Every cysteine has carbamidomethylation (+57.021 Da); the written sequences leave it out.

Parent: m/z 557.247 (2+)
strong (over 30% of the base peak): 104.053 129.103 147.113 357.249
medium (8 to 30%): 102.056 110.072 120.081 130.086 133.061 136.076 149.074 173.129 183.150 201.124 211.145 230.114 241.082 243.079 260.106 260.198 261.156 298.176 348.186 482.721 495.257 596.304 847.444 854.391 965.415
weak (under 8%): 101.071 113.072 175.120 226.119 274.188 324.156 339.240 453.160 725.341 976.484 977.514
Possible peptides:
* MQEETFSNK [confident, 99%]
Molecular formula: C46H72N12O18S
Cleavages seen: 7 of 8
Ion assignments:
ion	m/z
Imm-Q	101.071
Imm-E	102.056
Imm-M	104.053
Imm-F	120.081
y1-H2O	129.103
y1-NH3	130.086
y1	147.113
b2-NH3	243.079
b2	260.106
y2	261.156
y3	348.186
y8-H2O^2+	482.721
y4	495.257
y5	596.304
y6	725.341
y7	854.391
y8-NH3	965.415

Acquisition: Digestion was done with trypsin. Acquisition: HCD on Q Exactive HF.